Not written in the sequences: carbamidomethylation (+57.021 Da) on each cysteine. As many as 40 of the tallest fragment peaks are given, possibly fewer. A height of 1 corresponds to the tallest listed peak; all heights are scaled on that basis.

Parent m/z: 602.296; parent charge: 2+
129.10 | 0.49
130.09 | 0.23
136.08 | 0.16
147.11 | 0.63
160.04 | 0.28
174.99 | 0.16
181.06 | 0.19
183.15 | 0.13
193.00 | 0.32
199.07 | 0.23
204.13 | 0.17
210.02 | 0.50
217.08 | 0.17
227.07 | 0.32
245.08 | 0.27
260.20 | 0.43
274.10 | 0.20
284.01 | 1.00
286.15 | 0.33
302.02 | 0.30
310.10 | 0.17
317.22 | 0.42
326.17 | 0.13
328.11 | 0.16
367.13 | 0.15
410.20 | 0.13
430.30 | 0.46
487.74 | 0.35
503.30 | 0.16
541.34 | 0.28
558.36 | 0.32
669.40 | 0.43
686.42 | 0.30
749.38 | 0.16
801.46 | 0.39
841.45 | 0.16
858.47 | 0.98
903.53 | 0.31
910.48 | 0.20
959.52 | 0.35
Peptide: EDTGDQQGLLK
Probability correct: 99%
Not ruled out: -
PTMs: none
Protein match: Chromatin assembly factor 1 subunit A (CHAF1A, Q13111)
Taxon: Homo sapiens
Identified fragments: y1-H2O = 129.10 | y1-NH3 = 130.09 | y1 = 147.11 | a2 = 217.08 | b2-H2O = 227.07 | b2 = 245.08 | y2 = 260.20 | internal-DTG = 274.10 | b3-H2O = 328.11 | y4 = 430.30 | y5-NH3 = 541.34 | y5 = 558.36 | y6-NH3 = 669.40 | y6 = 686.42 | y8-NH3 = 841.45 | y8 = 858.47 | y9 = 959.52

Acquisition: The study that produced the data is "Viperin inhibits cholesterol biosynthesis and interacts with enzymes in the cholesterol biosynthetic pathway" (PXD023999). The material is from Homo sapiens. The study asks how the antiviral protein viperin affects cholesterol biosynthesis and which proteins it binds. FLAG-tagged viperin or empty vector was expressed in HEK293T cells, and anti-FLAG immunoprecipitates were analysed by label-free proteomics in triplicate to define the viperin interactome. Proteins were proteolysed with trypsin. Measured on Orbitrap Fusion (HCD).